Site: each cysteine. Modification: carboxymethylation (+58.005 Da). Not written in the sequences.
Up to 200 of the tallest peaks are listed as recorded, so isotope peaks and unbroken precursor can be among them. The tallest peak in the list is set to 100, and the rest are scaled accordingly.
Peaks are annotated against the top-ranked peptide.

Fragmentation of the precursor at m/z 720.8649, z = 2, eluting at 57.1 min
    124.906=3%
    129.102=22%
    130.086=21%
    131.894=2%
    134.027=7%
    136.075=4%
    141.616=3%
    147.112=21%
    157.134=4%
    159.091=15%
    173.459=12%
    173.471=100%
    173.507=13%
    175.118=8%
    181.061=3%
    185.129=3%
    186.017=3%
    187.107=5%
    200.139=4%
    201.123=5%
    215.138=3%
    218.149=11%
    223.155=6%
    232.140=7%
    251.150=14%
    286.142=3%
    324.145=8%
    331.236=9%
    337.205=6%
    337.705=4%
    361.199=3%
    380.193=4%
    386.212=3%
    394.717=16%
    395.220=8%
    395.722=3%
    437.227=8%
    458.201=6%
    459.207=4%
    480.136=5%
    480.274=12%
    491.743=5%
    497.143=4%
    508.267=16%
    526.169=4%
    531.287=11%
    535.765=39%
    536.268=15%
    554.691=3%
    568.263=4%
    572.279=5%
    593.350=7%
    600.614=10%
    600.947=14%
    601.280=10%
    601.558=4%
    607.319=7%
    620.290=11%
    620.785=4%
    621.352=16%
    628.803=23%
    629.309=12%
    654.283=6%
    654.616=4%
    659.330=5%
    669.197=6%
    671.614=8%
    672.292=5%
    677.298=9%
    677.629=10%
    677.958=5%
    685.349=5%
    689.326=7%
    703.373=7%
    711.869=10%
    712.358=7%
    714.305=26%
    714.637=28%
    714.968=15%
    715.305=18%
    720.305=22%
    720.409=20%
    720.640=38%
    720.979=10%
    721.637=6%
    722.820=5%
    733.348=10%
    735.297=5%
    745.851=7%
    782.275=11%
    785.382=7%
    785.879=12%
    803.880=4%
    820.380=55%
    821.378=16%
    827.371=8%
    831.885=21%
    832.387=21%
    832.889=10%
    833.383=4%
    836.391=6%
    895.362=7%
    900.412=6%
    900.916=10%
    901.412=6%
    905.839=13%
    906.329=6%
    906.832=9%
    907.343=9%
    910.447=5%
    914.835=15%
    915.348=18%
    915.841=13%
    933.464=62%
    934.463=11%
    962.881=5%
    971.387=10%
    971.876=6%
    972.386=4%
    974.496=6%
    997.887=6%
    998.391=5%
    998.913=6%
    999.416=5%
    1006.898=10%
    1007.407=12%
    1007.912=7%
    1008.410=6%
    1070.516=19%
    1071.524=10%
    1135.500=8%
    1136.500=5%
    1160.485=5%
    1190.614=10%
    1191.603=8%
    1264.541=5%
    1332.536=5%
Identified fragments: 175.118 (y_1), 232.140 (y_2), 531.287 (y_5), 733.348 (y_7), 820.380 (y_8), 933.464 (y_9), 1070.516 (y_10), 535.765 (y_10²⁺), 628.803 (y_11²⁺), 685.349 (y_12²⁺), 185.129 (b_2), 508.267 (b_4), 621.352 (b_5), 910.447 (b_8), 620.290 (y_11-NH3²⁺), 157.134 (a_2), 480.274 (a_4), 712.358 (prec-NH3²⁺), 286.142 (internal DVA), 437.227 (internal LWH), 159.091 (Imm-W), 536.268 (y_10²⁺+i), 629.309 (y_11²⁺+i), 821.378 (y_8+i), 934.463 (y_9+i), 1071.524 (y_10+i)
ID: ALWHLSSDVAEGR
ID confidence: 99%
Molecular formula: C63H97N19O20; Monoisotopic mass: 1439.7157 Da; Explained intensity: 28%; Cleavages seen: 9 of 12; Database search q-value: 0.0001; Measured neutral mass: 1439.715 Da; Residues the ladder does not order: S7-D8, V9-E11

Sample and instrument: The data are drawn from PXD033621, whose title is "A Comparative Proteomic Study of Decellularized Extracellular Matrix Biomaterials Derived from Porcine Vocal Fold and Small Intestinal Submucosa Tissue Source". Derived from Sus scrofa. Sample details: material: vocal fold; treatment: native (not decellularized). Proteins were cut into peptides with trypsin. For these measurements the instrument was Orbitrap Fusion.